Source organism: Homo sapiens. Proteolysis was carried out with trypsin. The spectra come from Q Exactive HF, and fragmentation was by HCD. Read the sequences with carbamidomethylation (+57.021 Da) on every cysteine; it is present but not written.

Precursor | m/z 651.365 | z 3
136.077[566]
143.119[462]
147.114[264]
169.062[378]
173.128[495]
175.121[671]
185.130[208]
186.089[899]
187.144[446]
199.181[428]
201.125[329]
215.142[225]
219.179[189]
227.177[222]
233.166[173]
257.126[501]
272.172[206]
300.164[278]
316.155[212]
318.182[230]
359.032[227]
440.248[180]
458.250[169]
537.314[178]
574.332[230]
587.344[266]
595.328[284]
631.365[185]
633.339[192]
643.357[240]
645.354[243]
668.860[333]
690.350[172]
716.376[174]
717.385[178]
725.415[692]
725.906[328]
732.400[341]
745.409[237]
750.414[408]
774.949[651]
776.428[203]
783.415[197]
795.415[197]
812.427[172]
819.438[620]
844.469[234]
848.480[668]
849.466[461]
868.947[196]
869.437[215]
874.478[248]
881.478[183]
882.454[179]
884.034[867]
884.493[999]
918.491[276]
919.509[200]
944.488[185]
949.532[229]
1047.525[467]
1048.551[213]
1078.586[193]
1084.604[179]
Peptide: GQAFVIFK(+14.02)EVSSATNALR 0.65 or GQAFVIFKE(+14.02)VSSATNALR 0.25
Protein's organism: Homo sapiens
Measured neutral mass: 1951.073 Da
Ions assigned (first sequence):
m/z 186.089: b_2
m/z 725.415: y_13^2
m/z 175.121: y_1
m/z 848.480: y_15^2
m/z 774.949: y_14^2
m/z 819.438: y_8
m/z 257.126: b_3
m/z 1047.525: y_10
m/z 169.062: b_2-17
m/z 732.400: y_7
m/z 668.860: y_12^2
m/z 595.328: y_11^2
m/z 918.491: y_9
m/z 645.354: precursor-18^3
m/z 745.409: b_7-18
m/z 318.182: internal-AFV
m/z 574.332: y_5
m/z 316.155: internal-EVS